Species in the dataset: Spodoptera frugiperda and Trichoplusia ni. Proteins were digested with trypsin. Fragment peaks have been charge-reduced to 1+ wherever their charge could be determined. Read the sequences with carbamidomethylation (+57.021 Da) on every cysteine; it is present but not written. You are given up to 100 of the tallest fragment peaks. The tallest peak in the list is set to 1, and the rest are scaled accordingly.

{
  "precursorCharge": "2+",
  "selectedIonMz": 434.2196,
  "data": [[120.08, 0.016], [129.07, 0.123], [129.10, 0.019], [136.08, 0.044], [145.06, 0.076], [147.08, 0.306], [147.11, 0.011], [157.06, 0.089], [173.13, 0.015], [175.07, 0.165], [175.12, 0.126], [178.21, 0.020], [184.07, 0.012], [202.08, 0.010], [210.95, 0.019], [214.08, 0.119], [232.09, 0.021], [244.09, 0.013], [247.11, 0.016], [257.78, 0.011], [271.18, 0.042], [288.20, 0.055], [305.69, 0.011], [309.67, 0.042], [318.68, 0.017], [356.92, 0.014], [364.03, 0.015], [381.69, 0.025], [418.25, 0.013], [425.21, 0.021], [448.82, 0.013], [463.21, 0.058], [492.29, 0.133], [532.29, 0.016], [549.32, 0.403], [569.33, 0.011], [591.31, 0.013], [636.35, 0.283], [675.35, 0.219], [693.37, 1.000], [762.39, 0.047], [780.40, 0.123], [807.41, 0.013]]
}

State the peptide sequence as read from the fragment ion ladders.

The precursor ion at m/z 434.2196 carries charge 2+, so its neutral mass is 866.425 Da.

y ladder as read from the C-terminus, with water plus a proton (19.018) as the base:
y1 175.12: +156.10 = R
y2 288.20: +113.08 = L/I
y4 492.29: +204.09 = maybe F + G; order not shown
y5 549.32: +57.03 = G
y6 636.35: +87.03 = S
y7 693.37: +57.02 = G
y8 780.40: +87.03 = S
Subtract the last y ion from the whole peptide (MH+): 87.03 = S

b-ion ladder, read starting at the N-terminus, from a single proton (1.007):
b2 175.07: +174.06 = possibly S + S
b3 232.09: +57.02 = G

Reading, N- to C-terminus: SSGSG[204.09]LR (unresolved stretches are given as masses). Any L could be I.

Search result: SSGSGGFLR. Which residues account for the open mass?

204.09: GF, 204.090 by calculation
Calculated mass 866.425 Da; observed 866.425 Da.

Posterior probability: 99%
What each peak is: 120.08 F immonium, 145.06 int. SG, 147.08 a2, 157.06 b2-H2O, 175.07 b2, 175.12 y1, 184.07 int. GSG-H2O, 202.08 int. GSG, 214.08 b3-H2O, 232.09 b3, 271.18 y2-NH3, 288.20 y2, 309.67 y6-H2O 2+, 318.68 y6 2+, 381.69 y8-H2O 2+, 418.25 y3-NH3, 425.21 precursor-H2O 2+, 492.29 y4, 549.32 y5, 636.35 y6, 675.35 y7-H2O, 693.37 y7, 762.39 y8-H2O, 780.40 y8